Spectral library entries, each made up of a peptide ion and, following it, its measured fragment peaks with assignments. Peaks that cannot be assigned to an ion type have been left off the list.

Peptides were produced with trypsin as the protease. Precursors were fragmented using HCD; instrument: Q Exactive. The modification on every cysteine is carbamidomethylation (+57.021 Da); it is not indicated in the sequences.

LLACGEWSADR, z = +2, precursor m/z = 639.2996
102.055 105 immonium E
133.043 138 immonium C(cam)
158.092 118 y1-NH3
159.091 103 immonium W
175.119 772 y1
199.180 999 a2
227.175 674 b2
298.210 117 b3
347.099 102 internal CGE
448.214 324 y4
634.295 513 y5
820.356 640 y7
980.381 417 y8
1051.423 819 y9
1164.520 145 y10
Assignment confidence: confident

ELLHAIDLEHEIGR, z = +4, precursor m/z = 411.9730
157.134 440 internal AI-CO
158.092 142 y1-NH3
175.119 289 y1
181.108 164 internal HA-CO
185.128 110 internal AI
201.123 756 internal ID-CO
209.103 417 internal HA
215.113 99 y2-NH3
215.139 273 a2
223.155 210 internal LH-CO
225.123 108 b2-H2O
229.118 229 internal ID
232.140 380 y2
238.136 37 b4-H2O 2+
239.113 94 internal EH-CO
243.133 43 b2
249.098 226 internal EH-H2O
251.150 632 internal LH
267.109 266 internal EH
300.155 220 internal AID
306.167 979 y5 2+
322.188 290 internal LHA
345.225 730 y3
361.683 310 y6-H2O 2+
370.687 165 y6 2+
378.141 140 internal EHE-H2O
380.192 98 internal LEH
396.150 72 internal EHE
427.228 252 y7 2+
430.558 377 y11 3+
437.214 155 internal HAID
456.256 122 y4-H2O
474.267 999 y4
484.743 456 y8 2+
495.221 49 internal DLEH
509.239 53 internal LEHE
541.286 142 y9 2+
546.303 263 b5-H2O
567.797 88 y10-H2O 2+
576.805 238 y10 2+
594.302 50 y5-NH3
611.326 929 y5
659.383 44 b6-H2O
722.356 89 y6-H2O
740.367 482 y6
853.454 105 y7
968.477 296 y8
1081.559 59 y9
Assignment confidence: confident

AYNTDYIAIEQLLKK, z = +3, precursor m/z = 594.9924
129.103 193 y1-H2O
130.086 50 y1-NH3
136.076 999 immonium Y
147.113 53 y1
157.134 31 internal IA-CO
185.128 20 internal IA
188.103 48 internal NT-CO
198.087 34 internal NT-H2O
199.072 37 internal TD-H2O
199.181 18 internal LL-CO
207.113 479 a2
215.139 30 internal IE-CO
216.098 164 internal NT
217.083 28 internal TD
225.124 17 internal IE-H2O
227.175 18 internal LL
235.108 70 b2
240.098 18 internal EQ-H2O
242.150 22 internal QL
242.186 36 internal LK
243.134 17 internal IE
249.160 35 internal YI-CO
251.103 51 internal DY-CO
257.198 17 y2-H2O
258.109 41 internal EQ
275.208 69 y2
277.153 17 internal YI
278.114 44 internal YN
279.098 43 internal DY
313.115 51 internal NTD-H2O
331.125 66 internal NTD
348.194 18 internal YIA
371.193 61 internal IEQ
380.146 51 internal TDY
388.292 33 y3
442.229 39 internal AIEQ
471.801 16 y8 2+
484.277 40 internal IEQL
494.191 37 internal YNTD
501.375 24 y4
528.342 17 y9 2+
612.417 17 y5-NH3
629.434 29 y5
711.266 21 b6-NH3
758.484 102 y6
871.565 85 y7
942.601 195 y8
1055.685 68 y9
1218.749 25 y10
Assignment confidence: confident

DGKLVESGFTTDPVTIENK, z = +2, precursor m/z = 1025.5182
147.113 159 y1
186.122 136 internal GK
215.139 179 internal TI
261.155 316 y2
280.165 166 internal PVT-H2O
283.140 432 b3-H2O
298.176 200 internal PVT
301.151 350 b3
372.188 213 y3-H2O
373.166 124 y3-NH3
396.224 605 b4-H2O
414.235 805 b4
503.284 188 y4
513.300 368 b5
604.331 443 y5
800.447 999 y7
1117.582 145 y10
1250.602 280 b12
1321.640 192 y12
1408.708 214 y13
1537.748 172 y14
Assignment confidence: confident

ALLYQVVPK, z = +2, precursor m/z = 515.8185
72.081 209 immonium V
84.045 33 immonium Q-NH3
84.081 66 immonium K-NH3
86.097 999 immonium L/I
101.071 57 immonium Q
101.108 19 immonium K
129.102 88 y1-H2O
130.086 37 y1-NH3
136.075 119 immonium Y
147.113 86 y1
157.134 383 a2
185.128 203 b2
197.129 22 internal VP
199.180 139 internal LL-CO
200.139 17 internal QV-CO
226.155 39 y2-H2O
227.175 45 internal LL
228.134 44 internal QV
244.165 299 y2
249.160 67 internal LY-CO
277.154 26 internal LY
292.129 127 internal YQ
298.212 30 b3
327.201 26 internal QVV
343.233 48 y3
391.197 125 internal YQV
405.213 105 internal LYQ
442.302 19 y4
490.265 22 internal YQVV
504.281 54 internal LYQV
553.335 23 y5-NH3
570.364 29 y5
733.420 72 y6
846.511 19 y7
Assignment confidence: confident

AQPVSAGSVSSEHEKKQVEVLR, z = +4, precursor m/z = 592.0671
169.133 999 internal PV-CO
175.119 289 y1
183.076 265 b2-NH3
197.128 397 internal PV
200.103 362 b2
284.158 175 internal PVS
288.201 83 y2
387.271 119 y3
516.311 141 y4
743.436 108 y6
784.919 397 y13 2+
834.468 135 y14 2+
877.976 112 y15 2+
906.486 511 y16 2+
985.526 539 y18 2+
999.635 179 y8
1035.050 110 y19 2+
1035.544 219 y19 2+ M+1
1128.671 137 y9
1265.734 111 y10
Assignment confidence: confident